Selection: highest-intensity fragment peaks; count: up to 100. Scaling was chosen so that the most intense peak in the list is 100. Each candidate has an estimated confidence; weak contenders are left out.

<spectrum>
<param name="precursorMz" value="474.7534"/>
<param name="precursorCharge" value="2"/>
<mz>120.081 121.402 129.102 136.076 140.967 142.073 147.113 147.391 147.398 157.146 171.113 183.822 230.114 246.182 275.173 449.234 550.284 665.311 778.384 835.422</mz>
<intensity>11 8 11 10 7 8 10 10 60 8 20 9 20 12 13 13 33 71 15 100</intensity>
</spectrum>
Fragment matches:
y1-H2O	129.102
y1	147.113
b2	171.113
y2	275.173
y4	449.234
y5	550.284
y6	665.311
y7	778.384
y8	835.422
Assignment: LGLDTSSQK
Certainty: near certain, 99%
Monoisotopic mass: 947.4924 Da; Mass error: -0.1 ppm; Backbone bonds with an ion: 7 of 8; Organism: Trichoplusia ni; Measured neutral mass: 947.492 Da; Stretches of unproven order: none

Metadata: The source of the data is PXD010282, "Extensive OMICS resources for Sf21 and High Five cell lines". Species listed for the study: Spodoptera frugiperda and Trichoplusia ni. Recorded for this sample: strain: High Five; material: cells; extract: tryptic peptides, high pH reversed-phase prefractionated; method: MaxQuant Andromeda peak list, HCD FTMS. Proteins were digested with trypsin. Charge deconvolution was applied to those fragments whose charge was readable.